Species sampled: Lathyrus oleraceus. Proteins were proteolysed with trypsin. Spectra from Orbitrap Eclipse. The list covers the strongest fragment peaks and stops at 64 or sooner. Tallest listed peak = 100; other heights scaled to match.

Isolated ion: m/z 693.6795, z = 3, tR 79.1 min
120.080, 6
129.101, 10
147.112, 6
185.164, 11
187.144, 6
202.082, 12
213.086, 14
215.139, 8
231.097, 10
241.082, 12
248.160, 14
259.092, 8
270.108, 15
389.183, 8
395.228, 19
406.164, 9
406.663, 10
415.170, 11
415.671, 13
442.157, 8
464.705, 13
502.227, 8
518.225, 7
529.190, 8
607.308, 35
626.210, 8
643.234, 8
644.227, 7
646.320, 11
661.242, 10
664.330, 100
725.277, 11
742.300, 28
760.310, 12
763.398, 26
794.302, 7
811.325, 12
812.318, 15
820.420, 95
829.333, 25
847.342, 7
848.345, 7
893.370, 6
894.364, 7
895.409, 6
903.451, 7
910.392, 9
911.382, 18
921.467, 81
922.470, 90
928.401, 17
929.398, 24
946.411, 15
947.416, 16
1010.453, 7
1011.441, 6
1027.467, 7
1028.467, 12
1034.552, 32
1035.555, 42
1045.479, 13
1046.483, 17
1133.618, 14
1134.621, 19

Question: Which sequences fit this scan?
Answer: EESNSNVSVVITGVGPDFTK
Confidence: 0.99

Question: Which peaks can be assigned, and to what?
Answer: 147.112 [y(1)], 248.160 [y(2)], 395.228 [y(3)], 607.308 [y(5)], 664.330 [y(6)], 763.398 [y(7)], 820.420 [y(8)], 921.467 [y(9)], 1034.552 [y(10)], 1133.618 [y(11)], 259.092 [b(2)], 661.242 [b(6)], 760.310 [b(7)], 847.342 [b(8)], 946.411 [b(9)], 1045.479 [b(10)], 129.101 [y(1)-H2O], 646.320 [y(6)-H2O], 903.451 [y(9)-H2O], 241.082 [b(2)-H2O], 442.157 [b(4)-H2O], 529.190 [b(5)-H2O], 643.234 [b(6)-H2O], 742.300 [b(7)-H2O], 829.333 [b(8)-H2O], 928.401 [b(9)-H2O], 1027.467 [b(10)-H2O], 231.097 [a(2)], 187.144 [internal-IT-CO], 202.082 [internal-SN], 213.086 [internal-PD], 215.139 [internal-IT], 270.108 [internal-GPD], 120.080 [immonium F], 848.345 [b(8) 13C], 922.470 [y(9) 13C], 947.416 [b(9) 13C], 1134.621 [y(11) 13C]

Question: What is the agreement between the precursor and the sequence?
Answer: theoretical_mz=693.6795; error=-0.1 ppm.

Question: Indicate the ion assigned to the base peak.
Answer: The ion y(6) accounts for m/z 664.330: the last 6 residues (GPDFTK), charge 1+.

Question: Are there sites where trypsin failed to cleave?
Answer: None present.

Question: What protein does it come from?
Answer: PsbP domain-containing protein 3 (KIW84_050260, A0A9D4WJ57, Pisum sativum), residues 121 to 140.